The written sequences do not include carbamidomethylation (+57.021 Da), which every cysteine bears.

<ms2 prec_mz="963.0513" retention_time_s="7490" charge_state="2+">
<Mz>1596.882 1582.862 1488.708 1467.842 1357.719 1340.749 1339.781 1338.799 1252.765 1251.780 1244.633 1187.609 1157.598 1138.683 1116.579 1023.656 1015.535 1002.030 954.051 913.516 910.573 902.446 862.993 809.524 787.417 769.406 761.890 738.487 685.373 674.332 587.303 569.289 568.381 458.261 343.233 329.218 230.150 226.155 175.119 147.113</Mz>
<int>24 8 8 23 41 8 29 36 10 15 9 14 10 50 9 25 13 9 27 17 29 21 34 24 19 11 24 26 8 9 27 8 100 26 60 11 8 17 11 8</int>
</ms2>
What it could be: {"VTKEESIDLTAGIPKPVK": "99%"}
Elemental formula: C86H149N21O28
Calculated monoisotopic mass: 1924.0881 Da
Error: -0.0 ppm
Intensity explained: 85%
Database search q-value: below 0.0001
Marked peaks: 147.113 [y1 +K]; 343.233 [y3 +PV]; 568.381 [y5 +PK]; 738.487 [y7 +GI]; 809.524 [y8 +A]; 910.573 [y9 +T]; 1023.656 [y10 +L]; 1138.683 [y11 +D]; 1338.799 [y13 +SI]; 1467.842 [y14 +E]; 1596.882 [y15 +E]; 862.993 [y16++ +K]; 913.516 [y17++ +T]; 329.218 [b3 +VTK]; 458.261 [b4 +E]; 587.303 [b5 +E]; 674.332 [b6 +S]; 787.417 [b7 +I]; 902.446 [b8 +D]; 1015.535 [b9 +L]; 1116.579 [b10 +T]; 1187.609 [b11 +A]; 1244.633 [b12 +G]; 1357.719 [b13 +I]; 1582.862 [b15 +PK]; 569.289 [b5-H2O]; 769.406 [b7-H2O]; 954.051 [parent-H2O++]; 226.155 [int PK]; 230.150 [int TK]

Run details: Proteins were digested with trypsin. For these measurements the instrument was Q Exactive and fragmentation was done by HCD.